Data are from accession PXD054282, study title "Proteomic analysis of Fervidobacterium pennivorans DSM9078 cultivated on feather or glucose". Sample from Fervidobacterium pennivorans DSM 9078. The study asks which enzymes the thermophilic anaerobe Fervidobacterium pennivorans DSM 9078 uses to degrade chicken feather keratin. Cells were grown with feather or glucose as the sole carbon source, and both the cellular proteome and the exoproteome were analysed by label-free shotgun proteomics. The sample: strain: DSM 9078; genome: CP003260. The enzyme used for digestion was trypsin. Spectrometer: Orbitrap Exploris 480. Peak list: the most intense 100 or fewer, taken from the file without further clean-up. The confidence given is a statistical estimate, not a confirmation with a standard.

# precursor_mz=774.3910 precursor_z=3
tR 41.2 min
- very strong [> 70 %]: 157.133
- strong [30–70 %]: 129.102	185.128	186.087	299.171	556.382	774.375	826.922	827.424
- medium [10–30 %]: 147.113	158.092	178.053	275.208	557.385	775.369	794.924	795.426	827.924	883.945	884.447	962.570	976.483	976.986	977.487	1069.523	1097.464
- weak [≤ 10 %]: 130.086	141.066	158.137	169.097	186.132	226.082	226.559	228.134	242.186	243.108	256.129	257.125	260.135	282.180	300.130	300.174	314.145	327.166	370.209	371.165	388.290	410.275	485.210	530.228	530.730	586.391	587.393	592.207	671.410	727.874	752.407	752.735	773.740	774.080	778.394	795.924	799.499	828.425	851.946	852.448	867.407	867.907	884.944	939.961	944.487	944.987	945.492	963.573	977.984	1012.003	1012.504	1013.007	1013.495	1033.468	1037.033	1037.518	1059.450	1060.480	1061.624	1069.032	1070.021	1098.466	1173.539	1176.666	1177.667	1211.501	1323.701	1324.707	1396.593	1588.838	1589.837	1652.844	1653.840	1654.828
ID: AINAGQNPTMM[Oxidation]DVYKDPALKK
Est. probability: 0.95
Modifications: oxidation on M11; Chemical formula: C100H165N27O32S2; Calculated mass: 2320.1555 Da; Intensity explained: 76%; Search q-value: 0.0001; Measured neutral mass: 2320.151 Da; Order not shown by the fragments: A1-I2, G5-Q6, P17-A18
Interpreted peaks: 147.11 y1 +K; 275.21 y2 +K; 388.29 y3 +L; 556.38 y5 +PA; 671.41 y6 +D; 799.50 y7 +K; 962.57 y8 +Y; 1061.62 y9 +V; 1176.67 y10 +D; 1323.70 y11 +M[Oxidation]; 727.87 y12^2 +M; 778.39 y13^2 +T; 1652.84 y14 +P; 826.92 y14^2; 883.95 y15^2 +N; 976.48 y17^2 +GQ; 1012.00 y18^2 +A; 1069.03 y19^2 +N; 185.13 b2 +AI; 299.17 b3 +N; 370.21 b4 +A; 129.10 y1-H2O; 130.09 y1-NH3; 1588.84 y14-CH4SO; 794.92 y14-CH4SO^2; 851.95 y15-CH4SO^2; 944.49 y17-CH4SO^2; 157.13 a2; 158.09 NA-CO internal; 169.10 PA internal; 186.09 NA internal; 228.13 IN internal; 242.19 LK internal; 243.11 QN internal; 257.13 AGQ internal; 282.18 PAL internal; 300.13 GQN internal; 371.17 NAGQ internal; 410.28 PALK internal; 592.21 PTMM[Oxidation]D internal; 158.14 a2 13C; 186.13 b2 13C; 300.17 b3 13C; 557.39 y5 13C; 795.43 y14-CH4SO^2 13C; 795.92 y14-CH4SO^2 13C2; 827.42 y14^2 13C; 827.92 y14^2 13C2; 828.43 y14^2 13C3; 852.45 y15-CH4SO^2 13C; 884.45 y15^2 13C; 884.94 y15^2 13C2; 944.99 y17-CH4SO^2 13C; 945.49 y17-CH4SO^2 13C2; 963.57 y8 13C; 976.99 y17^2 13C; 977.49 y17^2 13C2; 977.98 y17^2 13C3; 1012.50 y18^2 13C; 1013.01 y18^2 13C2; 1177.67 y10 13C; 1324.71 y11 13C; 1589.84 y14-CH4SO 13C; 1653.84 y14 13C